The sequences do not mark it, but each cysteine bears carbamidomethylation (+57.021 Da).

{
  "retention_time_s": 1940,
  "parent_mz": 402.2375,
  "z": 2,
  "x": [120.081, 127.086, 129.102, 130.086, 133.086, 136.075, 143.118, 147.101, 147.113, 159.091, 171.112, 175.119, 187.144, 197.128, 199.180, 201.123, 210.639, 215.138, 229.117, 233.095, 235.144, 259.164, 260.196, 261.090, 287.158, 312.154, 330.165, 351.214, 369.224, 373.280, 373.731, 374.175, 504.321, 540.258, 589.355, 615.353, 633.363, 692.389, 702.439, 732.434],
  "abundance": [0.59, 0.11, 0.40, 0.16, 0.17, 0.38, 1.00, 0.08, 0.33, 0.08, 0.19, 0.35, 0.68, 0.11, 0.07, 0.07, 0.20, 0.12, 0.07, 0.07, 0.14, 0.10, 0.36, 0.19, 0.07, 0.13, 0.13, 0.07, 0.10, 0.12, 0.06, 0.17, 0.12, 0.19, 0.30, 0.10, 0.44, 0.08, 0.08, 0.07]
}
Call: AVEMILK, confident, 99%
Elemental formula: C36H66N8O10S | Explained intensity: 42% | Cleavages seen: 6 of 6
Fragment ions:
| m/z | ion |
|---|---|
| 143.12 | a_2 |
| 633.36 | y_5 |
| 129.10 | y_1-H2O |
| 260.20 | y_2 |
| 147.11 | y_1 |
| 171.11 | b_2 |
| 374.18 | internal-EMI |
| 130.09 | y_1-NH3 |
| 373.28 | y_3 |
| 504.32 | y_4 |
| 615.35 | y_5-H2O |
| 732.43 | y_6 |

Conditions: Protease: trypsin. Instrument: Q Exactive HF, HCD.